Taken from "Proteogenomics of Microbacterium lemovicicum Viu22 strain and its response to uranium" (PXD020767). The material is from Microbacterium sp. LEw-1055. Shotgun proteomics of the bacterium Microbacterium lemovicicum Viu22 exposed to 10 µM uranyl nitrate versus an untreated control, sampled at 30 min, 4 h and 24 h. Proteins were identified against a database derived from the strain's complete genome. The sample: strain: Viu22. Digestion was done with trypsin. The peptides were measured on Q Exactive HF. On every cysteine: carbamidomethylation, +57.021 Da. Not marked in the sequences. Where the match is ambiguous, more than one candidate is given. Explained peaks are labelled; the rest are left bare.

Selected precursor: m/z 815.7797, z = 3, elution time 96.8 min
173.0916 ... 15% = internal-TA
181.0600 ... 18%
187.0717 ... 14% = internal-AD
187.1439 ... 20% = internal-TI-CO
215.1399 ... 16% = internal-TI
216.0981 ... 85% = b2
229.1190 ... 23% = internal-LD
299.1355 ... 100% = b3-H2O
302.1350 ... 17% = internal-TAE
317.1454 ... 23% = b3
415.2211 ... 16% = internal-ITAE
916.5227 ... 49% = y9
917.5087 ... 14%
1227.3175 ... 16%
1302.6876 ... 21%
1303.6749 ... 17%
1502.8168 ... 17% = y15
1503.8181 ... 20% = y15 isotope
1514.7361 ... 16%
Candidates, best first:
#1 SQTITAELVSLDTGLGADKSAVIR - weak, 60%
#2 other - weak, 40%
Measured neutral mass: 2444.317 Da